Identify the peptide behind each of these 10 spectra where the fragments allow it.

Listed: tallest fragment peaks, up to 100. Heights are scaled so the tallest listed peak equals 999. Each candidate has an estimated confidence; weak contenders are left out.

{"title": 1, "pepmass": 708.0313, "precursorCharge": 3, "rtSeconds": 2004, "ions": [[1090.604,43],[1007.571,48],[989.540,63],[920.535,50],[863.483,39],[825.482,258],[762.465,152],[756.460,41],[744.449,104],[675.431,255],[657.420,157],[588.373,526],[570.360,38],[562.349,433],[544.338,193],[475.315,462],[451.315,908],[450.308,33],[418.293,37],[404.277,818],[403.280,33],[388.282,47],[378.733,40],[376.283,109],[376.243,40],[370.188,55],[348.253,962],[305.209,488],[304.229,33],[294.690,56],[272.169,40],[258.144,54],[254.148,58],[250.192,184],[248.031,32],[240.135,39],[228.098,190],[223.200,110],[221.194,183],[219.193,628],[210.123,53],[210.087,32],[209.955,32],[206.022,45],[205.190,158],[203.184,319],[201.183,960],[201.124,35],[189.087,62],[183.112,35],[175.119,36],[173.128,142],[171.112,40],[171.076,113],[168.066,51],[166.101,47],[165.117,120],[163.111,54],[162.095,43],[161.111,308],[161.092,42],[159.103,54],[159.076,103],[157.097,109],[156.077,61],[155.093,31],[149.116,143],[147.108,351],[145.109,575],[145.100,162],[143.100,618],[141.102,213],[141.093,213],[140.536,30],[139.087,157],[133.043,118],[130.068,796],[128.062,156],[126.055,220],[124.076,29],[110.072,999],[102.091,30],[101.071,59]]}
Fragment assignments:
  451.315 y1
  588.373 y2
  294.690 y2++
  404.277 b1
  475.315 b2
  562.349 b3
  675.431 b4
  762.465 b5
  920.535 b7
  1007.571 b8
  570.360 y2-H2O
  756.460 y4-H3PO4
  378.733 y4-H3PO4++
  544.338 b3-H2O
  657.420 b4-H2O
  744.449 b5-H2O
  989.540 b8-H2O
  1090.604 b9-H2O
  376.283 a1
  110.072 imm(H)
  133.043 imm(C(cam))
  305.209 intact tag
Interpretation: (itraq8)-VASISTGSTC(cam)S(ph)VHK(itraq8) (strong)
Calculated monoisotopic mass: 2121.0751 Da
Mass error: -1.4 ppm
Observed mass: 2121.072 Da

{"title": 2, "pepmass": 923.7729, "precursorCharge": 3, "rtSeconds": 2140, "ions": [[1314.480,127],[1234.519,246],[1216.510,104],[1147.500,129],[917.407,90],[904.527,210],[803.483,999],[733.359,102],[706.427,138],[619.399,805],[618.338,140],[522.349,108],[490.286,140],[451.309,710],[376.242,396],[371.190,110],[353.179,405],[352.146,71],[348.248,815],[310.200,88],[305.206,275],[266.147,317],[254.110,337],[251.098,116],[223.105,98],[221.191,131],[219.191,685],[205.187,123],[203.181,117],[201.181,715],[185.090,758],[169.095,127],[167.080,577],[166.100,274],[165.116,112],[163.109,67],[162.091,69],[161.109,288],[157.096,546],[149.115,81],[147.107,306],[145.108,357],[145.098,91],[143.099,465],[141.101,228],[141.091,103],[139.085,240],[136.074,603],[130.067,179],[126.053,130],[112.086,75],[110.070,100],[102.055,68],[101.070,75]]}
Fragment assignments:
  451.309 y1
  522.349 y2
  619.399 y3
  310.200 y3++
  706.427 y4
  803.483 y5
  904.527 y6
  376.242 b1
  490.286 b2
  618.338 b3
  733.359 b4
  917.407 b6-H3PO4
  1147.500 b8-H3PO4
  1234.519 b9-H3PO4
  1314.480 b9-H2O
  348.248 a1
  352.146 int(SYT)
  353.179 int(PSPA)
  371.190 int(SPSV)
  101.070 imm(Q)
  102.055 imm(E)
  136.074 imm(Y)
  305.206 intact tag
Interpretation: (itraq8)-ANQDS(ph)DTESPSVSYTPSPAK(itraq8) (moderate); (itraq8)-ANQDSDT(ph)ESPSVSYTPSPAK(itraq8) (very weak)
The peaks do not settle the modification site.
Observed mass: 2768.297 Da

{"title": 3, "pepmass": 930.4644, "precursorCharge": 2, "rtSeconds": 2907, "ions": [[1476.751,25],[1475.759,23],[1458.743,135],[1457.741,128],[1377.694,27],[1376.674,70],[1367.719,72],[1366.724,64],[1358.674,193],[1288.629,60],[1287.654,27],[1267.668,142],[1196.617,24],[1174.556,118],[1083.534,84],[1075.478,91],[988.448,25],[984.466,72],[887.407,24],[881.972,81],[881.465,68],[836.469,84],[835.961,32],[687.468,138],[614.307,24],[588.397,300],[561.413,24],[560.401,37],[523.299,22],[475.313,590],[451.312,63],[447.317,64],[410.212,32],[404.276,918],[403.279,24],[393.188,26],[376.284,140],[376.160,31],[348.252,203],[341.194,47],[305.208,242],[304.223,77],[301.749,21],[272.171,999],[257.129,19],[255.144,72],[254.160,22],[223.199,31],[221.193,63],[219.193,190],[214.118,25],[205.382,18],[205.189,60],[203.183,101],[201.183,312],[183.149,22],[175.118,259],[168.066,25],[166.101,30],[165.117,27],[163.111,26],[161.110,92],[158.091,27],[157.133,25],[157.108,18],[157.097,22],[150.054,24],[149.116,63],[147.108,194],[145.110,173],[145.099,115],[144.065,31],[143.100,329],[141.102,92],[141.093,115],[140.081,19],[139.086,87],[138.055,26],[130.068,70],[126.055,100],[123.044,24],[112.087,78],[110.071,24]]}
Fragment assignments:
  175.118 y1
  272.171 y2
  404.276 b1
  475.313 b2
  588.397 b3
  687.468 b4
  157.108 y1-H2O
  158.091 y1-NH3
  254.160 y2-H2O
  255.144 y2-NH3
  341.194 y3-H3PO4
  614.307 y5-H3PO4
  887.407 y8-H3PO4
  988.448 y9-H3PO4
  1075.478 y10-H3PO4
  1174.556 y11-H3PO4
  1358.674 y13-H3PO4
  376.284 a1
  447.317 a2
  560.401 a3
  881.465 p-H3PO4++
  112.087 imm(R-NH3)
  305.208 intact tag
  881.972 p-H3PO4++ iso1
Interpretation: (itraq8)-VAIVSTGSELC(cam)S(ph)PR (very strong)
Calculated monoisotopic mass: 1858.9167 Da
Mass error: -1.3 ppm
Observed mass: 1858.914 Da

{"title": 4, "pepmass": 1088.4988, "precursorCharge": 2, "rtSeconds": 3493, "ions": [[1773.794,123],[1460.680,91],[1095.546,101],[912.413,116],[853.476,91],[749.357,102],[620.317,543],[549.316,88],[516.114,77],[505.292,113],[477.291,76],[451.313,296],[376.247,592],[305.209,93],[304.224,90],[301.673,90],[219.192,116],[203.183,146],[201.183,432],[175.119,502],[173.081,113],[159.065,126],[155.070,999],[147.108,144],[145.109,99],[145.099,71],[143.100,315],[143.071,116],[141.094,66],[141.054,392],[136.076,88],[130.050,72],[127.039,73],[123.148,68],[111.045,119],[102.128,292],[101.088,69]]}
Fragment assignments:
  175.119 y1
  549.316 y4
  376.247 b1
  505.292 b2
  620.317 b3
  749.357 b4
  912.413 b5
  1095.546 y10-H3PO4
  477.291 a2
  136.076 imm(Y)
  305.209 intact tag
Interpretation: (itraq8)-AEDEYAS(ph)SSGFVNFLR (weak); (itraq8)-AEDEYASSS(ph)GFVNFLR (very weak); (itraq8)-AEDEYASS(ph)SGFVNFLR (very weak)
The peaks do not settle the modification site.
Observed mass: 2174.983 Da

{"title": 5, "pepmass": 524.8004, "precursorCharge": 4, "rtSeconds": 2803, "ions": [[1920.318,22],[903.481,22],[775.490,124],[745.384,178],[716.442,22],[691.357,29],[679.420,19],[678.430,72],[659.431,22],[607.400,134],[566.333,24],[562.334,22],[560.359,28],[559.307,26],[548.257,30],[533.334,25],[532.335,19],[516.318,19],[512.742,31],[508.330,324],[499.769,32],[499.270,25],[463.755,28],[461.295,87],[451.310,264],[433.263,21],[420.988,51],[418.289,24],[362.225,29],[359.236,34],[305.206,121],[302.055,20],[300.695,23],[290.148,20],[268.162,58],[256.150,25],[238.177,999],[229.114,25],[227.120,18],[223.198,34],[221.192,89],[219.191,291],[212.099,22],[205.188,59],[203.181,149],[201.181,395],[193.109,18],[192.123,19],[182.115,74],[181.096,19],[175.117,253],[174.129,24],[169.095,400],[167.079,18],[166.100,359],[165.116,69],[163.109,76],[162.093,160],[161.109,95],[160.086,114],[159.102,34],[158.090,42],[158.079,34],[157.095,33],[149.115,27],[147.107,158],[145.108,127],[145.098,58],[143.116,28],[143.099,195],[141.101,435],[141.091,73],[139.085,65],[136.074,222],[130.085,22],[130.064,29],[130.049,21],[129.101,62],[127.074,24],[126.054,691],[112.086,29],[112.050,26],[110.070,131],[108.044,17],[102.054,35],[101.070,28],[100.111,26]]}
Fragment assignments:
  451.310 y1
  508.330 y2
  607.400 y3
  678.430 y4
  775.490 y5
  532.335 b2
  512.742 b7++
  548.257 b8++
  745.384 b12++
  463.755 b7-H3PO4++
  499.270 b8-H3PO4++
  112.086 imm(R-NH3)
  305.206 intact tag
Interpretation: (itraq8)-RAS(ph)GGPNALLPAVGK(itraq8) (strong)
Calculated monoisotopic mass: 2095.1764 Da
Mass error: -1.9 ppm
Observed mass: 2095.172 Da

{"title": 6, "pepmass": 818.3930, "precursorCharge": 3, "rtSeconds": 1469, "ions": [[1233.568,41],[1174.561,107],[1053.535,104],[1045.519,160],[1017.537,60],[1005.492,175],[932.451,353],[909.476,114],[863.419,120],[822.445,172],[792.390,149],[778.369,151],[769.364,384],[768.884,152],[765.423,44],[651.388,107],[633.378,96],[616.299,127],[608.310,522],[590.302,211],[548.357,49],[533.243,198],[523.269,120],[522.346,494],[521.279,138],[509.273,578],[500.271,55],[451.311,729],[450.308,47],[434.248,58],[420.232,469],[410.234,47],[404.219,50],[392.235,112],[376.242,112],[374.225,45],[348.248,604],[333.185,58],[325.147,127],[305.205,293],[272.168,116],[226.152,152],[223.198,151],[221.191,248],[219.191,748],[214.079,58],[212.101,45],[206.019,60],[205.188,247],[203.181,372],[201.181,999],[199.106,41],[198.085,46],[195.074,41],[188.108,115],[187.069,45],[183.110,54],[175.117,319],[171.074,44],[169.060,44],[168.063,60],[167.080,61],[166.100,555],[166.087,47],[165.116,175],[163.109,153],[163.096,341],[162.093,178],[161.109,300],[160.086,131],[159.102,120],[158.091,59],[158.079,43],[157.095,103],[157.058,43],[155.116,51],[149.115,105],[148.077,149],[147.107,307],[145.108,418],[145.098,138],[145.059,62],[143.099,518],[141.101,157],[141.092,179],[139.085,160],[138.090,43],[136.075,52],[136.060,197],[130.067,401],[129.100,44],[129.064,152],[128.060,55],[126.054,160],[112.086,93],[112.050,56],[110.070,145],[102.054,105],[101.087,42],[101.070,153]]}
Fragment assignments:
  451.311 y1
  522.346 y2
  651.388 y3
  765.423 y4
  822.445 y5
  909.476 y6
  1053.535 y8
  420.232 b1
  521.279 b2
  608.310 b3
  792.390 b5
  633.378 y3-H2O
  590.302 b3-H2O
  932.451 b7-H3PO4
  1174.561 b9-H3PO4
  392.235 a1
  102.054 imm(E)
  305.205 intact tag
Interpretation: (itraq8)-DTSPSAS(ph)IEGAGSSGNEAK(itraq8) (very strong)
Calculated monoisotopic mass: 2452.1580 Da
Mass error: -0.3 ppm
Observed mass: 2452.157 Da

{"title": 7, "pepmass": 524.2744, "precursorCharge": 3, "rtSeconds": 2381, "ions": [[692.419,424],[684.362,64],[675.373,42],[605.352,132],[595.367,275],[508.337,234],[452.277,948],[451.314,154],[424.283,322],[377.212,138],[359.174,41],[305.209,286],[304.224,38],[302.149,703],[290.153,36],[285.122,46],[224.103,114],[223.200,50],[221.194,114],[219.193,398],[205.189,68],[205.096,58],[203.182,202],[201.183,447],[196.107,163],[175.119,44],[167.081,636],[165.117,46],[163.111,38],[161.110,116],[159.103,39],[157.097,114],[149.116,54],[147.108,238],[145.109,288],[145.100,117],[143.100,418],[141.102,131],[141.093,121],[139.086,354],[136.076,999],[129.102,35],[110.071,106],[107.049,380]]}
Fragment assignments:
  451.314 y1
  508.337 y2
  595.367 y3
  692.419 y4
  452.277 b1
  684.362 b3-H3PO4
  424.283 a1
  136.076 imm(Y)
  305.209 intact tag
Interpretation: (itraq8)-FYS(ph)PPSGK(itraq8) (very strong)
Calculated monoisotopic mass: 1569.8054 Da
Mass error: -2.5 ppm
Observed mass: 1569.801 Da

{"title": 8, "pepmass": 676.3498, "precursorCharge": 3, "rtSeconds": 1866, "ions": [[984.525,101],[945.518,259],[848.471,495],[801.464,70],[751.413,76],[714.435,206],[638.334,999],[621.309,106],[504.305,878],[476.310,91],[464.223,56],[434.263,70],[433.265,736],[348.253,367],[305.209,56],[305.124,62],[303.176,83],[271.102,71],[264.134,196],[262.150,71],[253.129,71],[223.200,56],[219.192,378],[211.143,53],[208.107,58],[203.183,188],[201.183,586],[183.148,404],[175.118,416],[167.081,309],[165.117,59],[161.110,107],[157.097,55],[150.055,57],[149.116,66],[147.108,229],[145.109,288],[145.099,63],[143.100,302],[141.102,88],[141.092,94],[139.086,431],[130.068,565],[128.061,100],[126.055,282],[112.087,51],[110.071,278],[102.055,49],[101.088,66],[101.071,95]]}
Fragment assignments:
  175.118 y1
  303.176 y2
  638.334 y5
  751.413 y6
  848.471 y7
  945.518 y8
  433.265 b1
  504.305 b2
  714.435 b4
  801.464 b5
  621.309 y5-NH3
  984.525 b7-H3PO4
  476.310 a2
  183.148 int(PI-CO)
  211.143 int(PI)
  464.223 int(PTHQ)
  101.071 imm(Q)
  110.071 imm(H)
  112.087 imm(R-NH3)
  305.209 intact tag
Interpretation: (itraq8)-QAPISNS(ph)PPIPTHQR (strong); (itraq8)-QAPIS(ph)NSPPIPTHQR (very weak)
The peaks do not settle the modification site.
Calculated monoisotopic mass: 2026.0304 Da
Mass error: -1.4 ppm
Observed mass: 2026.028 Da

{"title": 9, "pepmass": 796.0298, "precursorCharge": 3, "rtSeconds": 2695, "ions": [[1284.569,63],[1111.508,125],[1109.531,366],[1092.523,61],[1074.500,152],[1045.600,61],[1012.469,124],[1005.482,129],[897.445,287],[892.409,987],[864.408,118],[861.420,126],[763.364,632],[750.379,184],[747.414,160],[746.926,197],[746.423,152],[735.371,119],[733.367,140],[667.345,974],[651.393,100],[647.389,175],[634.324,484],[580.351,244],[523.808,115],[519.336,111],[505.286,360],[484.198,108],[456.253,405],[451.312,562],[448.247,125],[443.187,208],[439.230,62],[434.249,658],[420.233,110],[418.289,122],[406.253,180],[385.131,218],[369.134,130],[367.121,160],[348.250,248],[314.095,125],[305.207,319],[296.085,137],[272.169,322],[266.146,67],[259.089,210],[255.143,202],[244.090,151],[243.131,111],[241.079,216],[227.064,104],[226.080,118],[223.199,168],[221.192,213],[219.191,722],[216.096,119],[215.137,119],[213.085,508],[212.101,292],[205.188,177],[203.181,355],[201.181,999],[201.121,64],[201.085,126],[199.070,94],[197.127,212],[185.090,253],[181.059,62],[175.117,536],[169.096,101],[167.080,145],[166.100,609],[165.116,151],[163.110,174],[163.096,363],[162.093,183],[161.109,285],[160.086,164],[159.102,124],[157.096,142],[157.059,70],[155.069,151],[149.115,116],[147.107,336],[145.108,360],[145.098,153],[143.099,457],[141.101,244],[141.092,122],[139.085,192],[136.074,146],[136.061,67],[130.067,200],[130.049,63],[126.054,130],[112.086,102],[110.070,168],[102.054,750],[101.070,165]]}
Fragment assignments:
  175.117 y1
  272.169 y2
  456.253 y4
  667.345 y6
  434.249 b1
  505.286 b2
  634.324 b3
  763.364 b4
  892.409 b5
  1005.482 b6
  1092.523 b7
  255.143 y2-NH3
  439.230 y4-NH3
  750.379 y7-H3PO4
  897.445 y8-H3PO4
  1012.469 y9-H3PO4
  1109.531 y10-H3PO4
  1074.500 b7-H2O
  406.253 a1
  735.371 a4
  102.054 imm(E)
  112.086 imm(R-NH3)
  305.207 intact tag
Interpretation: (itraq8)-EAEEEISSPDFT(ph)PNPSPR (very strong)
Calculated monoisotopic mass: 2385.0680 Da
Mass error: -0.2 ppm
Observed mass: 2385.068 Da

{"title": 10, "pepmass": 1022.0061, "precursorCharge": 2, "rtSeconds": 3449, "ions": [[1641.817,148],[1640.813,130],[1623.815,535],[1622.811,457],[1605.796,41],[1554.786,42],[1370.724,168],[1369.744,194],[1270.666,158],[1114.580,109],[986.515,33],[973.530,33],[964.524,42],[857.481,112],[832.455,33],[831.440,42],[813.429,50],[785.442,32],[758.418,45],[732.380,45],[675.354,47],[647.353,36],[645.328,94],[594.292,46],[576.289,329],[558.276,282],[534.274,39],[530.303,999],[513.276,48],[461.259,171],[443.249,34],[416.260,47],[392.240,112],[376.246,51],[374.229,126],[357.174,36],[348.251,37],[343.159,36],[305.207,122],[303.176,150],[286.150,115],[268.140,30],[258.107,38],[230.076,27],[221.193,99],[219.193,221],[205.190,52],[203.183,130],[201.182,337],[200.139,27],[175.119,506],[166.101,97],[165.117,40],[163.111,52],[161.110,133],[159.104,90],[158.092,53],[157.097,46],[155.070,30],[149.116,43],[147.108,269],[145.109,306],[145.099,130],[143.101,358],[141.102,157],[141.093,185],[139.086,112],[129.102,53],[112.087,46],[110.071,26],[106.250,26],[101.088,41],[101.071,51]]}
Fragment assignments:
  175.119 y1
  303.176 y2
  416.260 y3
  530.303 y4
  645.328 y5
  758.418 y6
  857.481 y7
  986.515 y8
  1114.580 y9
  1270.666 y11
  1369.744 y12
  392.240 b1
  158.092 y1-NH3
  286.150 y2-NH3
  513.276 y4-NH3
  461.259 b2-H3PO4
  576.289 b3-H3PO4
  675.354 b4-H3PO4
  732.380 b5-H3PO4
  831.440 b6-H3PO4
  343.159 int(LDN)
  357.174 int(VQE)
  101.071 imm(Q)
  112.087 imm(R-NH3)
Interpretation: (itraq8)-SS(ph)DVGVQEVLDNIQR (moderate); (itraq8)-S(ph)SDVGVQEVLDNIQR (very weak)
The peaks do not settle the modification site.
Observed mass: 2041.998 Da

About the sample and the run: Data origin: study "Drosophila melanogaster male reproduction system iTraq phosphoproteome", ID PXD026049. This sample is of Drosophila melanogaster origin. The study asks how Wolbachia (wMel) infection changes the phosphoproteome of the male reproductive system of Drosophila melanogaster, in relation to spermatogenesis. Male reproductive systems from Wolbachia-infected flies and uninfected (Wolbachia-free) flies were compared in three biological replicates each using iTRAQ labelling and phosphopeptide enrichment. Conditions of this sample: material: male reproductive system (testis, accessory gland, ejaculatory duct, ejaculatory bulb); extract: TiO2 phosphopeptide enrichment; mixed conditions: Wolbachia wMel-infected and uninfected males, 3 replicates each. Digestion of the proteins employed trypsin. Precursors were fragmented using HCD; instrument: Q Exactive HF.